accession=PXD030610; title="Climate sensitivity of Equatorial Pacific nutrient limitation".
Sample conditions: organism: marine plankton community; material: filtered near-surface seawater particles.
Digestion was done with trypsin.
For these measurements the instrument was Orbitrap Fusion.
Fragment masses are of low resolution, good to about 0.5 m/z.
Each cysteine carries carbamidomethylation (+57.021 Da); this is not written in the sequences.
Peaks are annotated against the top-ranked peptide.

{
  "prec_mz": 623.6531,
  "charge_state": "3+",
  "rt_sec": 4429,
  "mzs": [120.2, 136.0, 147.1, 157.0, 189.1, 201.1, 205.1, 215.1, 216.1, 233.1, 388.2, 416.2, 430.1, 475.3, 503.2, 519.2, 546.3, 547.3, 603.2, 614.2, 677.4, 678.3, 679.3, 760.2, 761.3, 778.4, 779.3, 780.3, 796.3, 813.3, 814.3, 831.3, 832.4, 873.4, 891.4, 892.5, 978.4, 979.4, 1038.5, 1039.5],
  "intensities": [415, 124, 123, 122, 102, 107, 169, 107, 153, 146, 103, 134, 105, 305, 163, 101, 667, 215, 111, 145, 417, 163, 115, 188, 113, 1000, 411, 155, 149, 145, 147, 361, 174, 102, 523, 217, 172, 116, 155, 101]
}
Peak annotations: 147.1 y1 +K; 388.2 y3 +QI; 475.3 y4 +S; 546.3 y5 +A; 677.4 y6 +M; 778.4 y7 +T; 891.4 y8 +L; 1038.5 y9 +F; 189.1 b2 +TS; 503.2 b5 +TNV; 760.2 b7 +EQ; 831.3 b8 +A; 416.2 b8²⁺; 978.4 b9 +F; 873.4 y8-H2O; 614.2 b6-H2O; 813.3 b8-H2O; 814.3 b8-NH3; 796.3 b15-H2O²⁺; 120.2 imm F; 547.3 y5 isotope; 678.3 y6 isotope; 779.3 y7 isotope; 832.4 b8 isotope; 892.5 y8 isotope; 979.4 b9 isotope; 1039.5 y9 isotope
Assignment: TSTNVEQAFLTMASQIK, 99%
Modifications: none
Precursor error: +1.3 ppm
Intensity explained: 81%
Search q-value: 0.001
Order not fixed by the main ion series: T1-S2, T3-V5, E6-Q7, Q15-I16